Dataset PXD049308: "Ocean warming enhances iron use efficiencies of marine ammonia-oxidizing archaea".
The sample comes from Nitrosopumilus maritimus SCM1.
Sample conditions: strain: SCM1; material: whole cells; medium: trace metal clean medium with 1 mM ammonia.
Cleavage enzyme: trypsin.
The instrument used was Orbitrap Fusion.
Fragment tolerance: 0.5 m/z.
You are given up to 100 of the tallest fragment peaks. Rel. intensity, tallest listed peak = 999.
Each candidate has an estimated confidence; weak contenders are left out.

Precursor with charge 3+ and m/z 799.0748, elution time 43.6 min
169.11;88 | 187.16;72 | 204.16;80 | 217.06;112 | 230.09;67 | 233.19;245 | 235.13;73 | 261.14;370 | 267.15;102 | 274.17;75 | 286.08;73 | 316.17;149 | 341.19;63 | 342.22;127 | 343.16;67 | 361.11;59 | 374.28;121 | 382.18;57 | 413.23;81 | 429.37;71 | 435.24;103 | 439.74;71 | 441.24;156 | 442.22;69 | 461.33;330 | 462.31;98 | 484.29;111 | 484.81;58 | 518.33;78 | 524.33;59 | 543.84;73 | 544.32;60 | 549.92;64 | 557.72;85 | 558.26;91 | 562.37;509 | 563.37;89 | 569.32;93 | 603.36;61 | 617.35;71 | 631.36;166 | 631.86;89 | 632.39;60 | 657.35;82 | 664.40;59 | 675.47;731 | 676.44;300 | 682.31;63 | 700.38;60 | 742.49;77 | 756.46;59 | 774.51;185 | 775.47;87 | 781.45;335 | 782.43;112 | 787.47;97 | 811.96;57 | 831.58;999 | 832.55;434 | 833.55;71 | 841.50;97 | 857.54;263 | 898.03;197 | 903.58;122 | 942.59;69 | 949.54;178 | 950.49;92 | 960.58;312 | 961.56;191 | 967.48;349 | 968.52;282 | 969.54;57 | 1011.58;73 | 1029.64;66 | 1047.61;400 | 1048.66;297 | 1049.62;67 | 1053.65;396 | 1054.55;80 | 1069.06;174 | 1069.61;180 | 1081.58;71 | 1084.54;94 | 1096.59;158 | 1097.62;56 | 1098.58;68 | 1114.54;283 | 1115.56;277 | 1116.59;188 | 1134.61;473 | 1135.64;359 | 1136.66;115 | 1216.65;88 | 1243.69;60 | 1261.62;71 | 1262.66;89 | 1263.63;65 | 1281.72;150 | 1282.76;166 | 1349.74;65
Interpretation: ETKPEDVPAFFSSEGVLTSLGGK (very strong)
Elemental formula: C107H167N25O37; From protein: pyruvate, phosphate dikinase (Nmar_0951, A9A2D6); Residues: 433-455; Observed mass: 2394.203 Da; Order not fixed by the main ion series: E1-D6, V7-A9, G22-K23
Fragment ions:
- y2-NH3, 187.16
- y2, 204.16
- y3, 261.14
- b3-H2O, 341.19
- b3-NH3, 342.22
- y4, 374.28
- y5, 461.33
- y5 isotope, 462.31
- b9²⁺, 484.29
- y11²⁺, 524.33
- y6-H2O, 544.32
- b10²⁺, 557.72
- y6, 562.37
- y6 isotope, 563.37
- b11²⁺, 631.36
- y7-H2O, 657.35
- y7, 675.47
- y7 isotope, 676.44
- b6-H2O, 682.31
- b6, 700.38
- y8-H2O, 756.46
- y8, 774.51
- y8 isotope, 775.47
- b7-H2O, 781.45
- y9, 831.58
- y9 isotope, 832.55
- y10-H2O, 942.59
- b9-H2O, 949.54
- y10, 960.58
- y10 isotope, 961.56
- b9, 967.48
- b19²⁺, 1011.58
- y11-H2O, 1029.64
- y11, 1047.61
- y11 isotope, 1048.66
- b21²⁺ or b10-H2O, 1096.59
- b10, 1114.54
- y12, 1134.61
- y12 isotope, 1135.64
- b11-H2O, 1243.69
- b11, 1261.62
- y13, 1281.72